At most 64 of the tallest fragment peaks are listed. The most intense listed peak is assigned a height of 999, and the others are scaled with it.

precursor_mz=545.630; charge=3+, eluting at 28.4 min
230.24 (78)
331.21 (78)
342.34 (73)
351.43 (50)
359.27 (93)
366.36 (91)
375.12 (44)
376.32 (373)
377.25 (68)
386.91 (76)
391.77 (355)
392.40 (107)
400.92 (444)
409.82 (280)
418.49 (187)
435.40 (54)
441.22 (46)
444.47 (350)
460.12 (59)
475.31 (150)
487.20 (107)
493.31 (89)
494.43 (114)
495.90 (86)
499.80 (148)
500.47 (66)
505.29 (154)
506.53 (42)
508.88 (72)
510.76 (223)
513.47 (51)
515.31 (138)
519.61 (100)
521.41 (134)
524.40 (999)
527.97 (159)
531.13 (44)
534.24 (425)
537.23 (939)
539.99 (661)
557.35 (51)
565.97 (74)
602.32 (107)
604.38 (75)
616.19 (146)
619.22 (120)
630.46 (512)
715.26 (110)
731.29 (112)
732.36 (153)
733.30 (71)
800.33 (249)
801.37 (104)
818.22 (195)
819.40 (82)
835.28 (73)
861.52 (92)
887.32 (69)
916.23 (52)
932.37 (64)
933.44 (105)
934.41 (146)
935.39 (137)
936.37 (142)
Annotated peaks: y1 = 376.32, y2 = 505.29, y3 = 619.22, y5 = 835.28, y5++ = 418.49, y6 = 934.41, b5 = 800.33, b5++ = 400.92, b6 = 887.32, b6++ = 444.47, b7++ = 508.88, b8++ = 565.97, b9++ = 630.46, y1-NH3 = 359.27, y2-H2O = 487.20, y3-NH3 = 602.32, y4-NH3 = 731.29, b5-H2O++ = 391.77, b7-H2O++ = 499.80, prec-H2O+++ = 539.99, y1 iso1 = 377.25, b5 iso1 = 801.37
Candidates, best first:
1. (tmt)-QQQSVSENEK(tmt) - 99%
PTMs: a TMT 6/10/11-plex tag on the N-terminus and a TMT 6/10/11-plex tag on K10
Calculated mass: 1633.8677 Da
Protein's organism: Mus musculus
Measured neutral mass: 1633.868 Da

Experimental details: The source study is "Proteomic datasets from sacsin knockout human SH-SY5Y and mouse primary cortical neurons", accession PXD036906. Derived from Mus musculus. Proteins were cut into peptides with trypsin. The method of fragmentation was CID. Low-resolution MS/MS; allow 0.5 m/z on fragment masses.